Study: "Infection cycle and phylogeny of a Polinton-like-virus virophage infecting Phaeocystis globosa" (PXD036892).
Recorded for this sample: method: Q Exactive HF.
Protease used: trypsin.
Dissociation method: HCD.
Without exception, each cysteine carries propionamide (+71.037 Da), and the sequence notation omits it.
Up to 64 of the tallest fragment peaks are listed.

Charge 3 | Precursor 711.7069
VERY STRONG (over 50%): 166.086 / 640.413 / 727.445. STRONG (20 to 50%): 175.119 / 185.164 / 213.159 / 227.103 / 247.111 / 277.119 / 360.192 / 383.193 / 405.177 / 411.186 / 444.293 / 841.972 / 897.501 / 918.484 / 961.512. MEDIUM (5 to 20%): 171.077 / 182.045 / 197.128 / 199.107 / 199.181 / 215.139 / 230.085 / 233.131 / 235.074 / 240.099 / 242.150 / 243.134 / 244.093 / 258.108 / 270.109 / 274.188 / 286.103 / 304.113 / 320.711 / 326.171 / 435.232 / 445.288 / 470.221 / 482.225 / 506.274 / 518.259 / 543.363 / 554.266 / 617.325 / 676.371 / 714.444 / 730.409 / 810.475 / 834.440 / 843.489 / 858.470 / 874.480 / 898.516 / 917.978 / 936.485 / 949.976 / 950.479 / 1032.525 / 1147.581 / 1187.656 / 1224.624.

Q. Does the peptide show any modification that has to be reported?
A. Yes, the peptide bears oxidation on M12.

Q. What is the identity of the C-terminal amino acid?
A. R (arginine).

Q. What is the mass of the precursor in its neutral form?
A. 2132.099 Da. Working: subtract the proton mass 1.00728 from the m/z, then multiply by 3.

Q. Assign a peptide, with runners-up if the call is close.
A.
* LVFEQLQQDASM[+15.9949]SPVGLVR | 0.99

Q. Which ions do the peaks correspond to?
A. 175.119 [y1], 274.188 [y2], 444.293 [y4], 543.363 [y5], 640.413 [y6], 320.711 [y6++], 727.445 [y7], 874.480 [y8], 961.512 [y9], 1147.581 [y11], 213.159 [b2], 617.325 [b5], 730.409 [b6], 858.470 [b7], 185.164 [a2], 405.177 [internal-FEQ], 518.259 [internal-FEQL]

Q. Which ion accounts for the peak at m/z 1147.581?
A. The peak at m/z 1147.581 is assigned to y11, which represents the last 11 residues (DASMSPVGLVR), charge 1+.

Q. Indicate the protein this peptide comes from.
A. NAD(P)-binding domain-containing protein (PANT1444_LOCUS11387, A0A7S0ESZ0, Phaeocystis antarctica), residues 41 to 59.

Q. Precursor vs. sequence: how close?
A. m/z (calc) = 711.7051; error = +2.5 ppm.

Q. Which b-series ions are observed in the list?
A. b2, b5, b6 and b7.